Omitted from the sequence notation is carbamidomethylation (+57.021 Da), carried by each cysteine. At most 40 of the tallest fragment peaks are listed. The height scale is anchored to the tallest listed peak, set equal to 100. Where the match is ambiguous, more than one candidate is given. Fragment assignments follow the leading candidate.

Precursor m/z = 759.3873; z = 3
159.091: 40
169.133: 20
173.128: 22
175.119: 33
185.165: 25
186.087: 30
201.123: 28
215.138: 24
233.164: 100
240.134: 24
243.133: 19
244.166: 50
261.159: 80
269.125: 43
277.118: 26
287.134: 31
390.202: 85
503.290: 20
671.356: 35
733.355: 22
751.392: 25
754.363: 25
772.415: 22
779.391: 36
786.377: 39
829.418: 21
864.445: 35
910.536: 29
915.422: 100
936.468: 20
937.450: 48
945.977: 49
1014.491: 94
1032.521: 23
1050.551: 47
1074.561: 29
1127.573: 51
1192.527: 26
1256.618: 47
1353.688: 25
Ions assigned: 1353.688 -> y12 | 779.391 -> y14++ | 864.445 -> y16++ | 945.977 -> y17++ | 186.087 -> b2 | 287.134 -> b3 | 269.125 -> b3-H2O
Top hit: ANTVYGLGFSSESELGKFIEK [fairly high, 90%]
Modified residues: none | Backbone bonds with an ion: 6 of 20 | Protein match: WH1 domain-containing protein (A0A7M7G7H3) | Location: 90-110 | Organism: Nasonia vitripennis | Order not fixed by the main ion series: A1-N2, G6-L7, G8-F9, S10-K21
Probably co-isolated: LFELVEDCGPLPK [z=2] - 244.166 -> y2 | 261.159 -> b2 | 390.202 -> b3 | 671.356 -> y6 | 786.377 -> y7 | 915.422 -> y8 | 1014.491 -> y9 | 1127.573 -> y10 | 1256.618 -> y11

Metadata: The biological source of the sample is Nasonia vitripennis. Peptides were produced with trypsin as the protease. Measured on Q Exactive HF.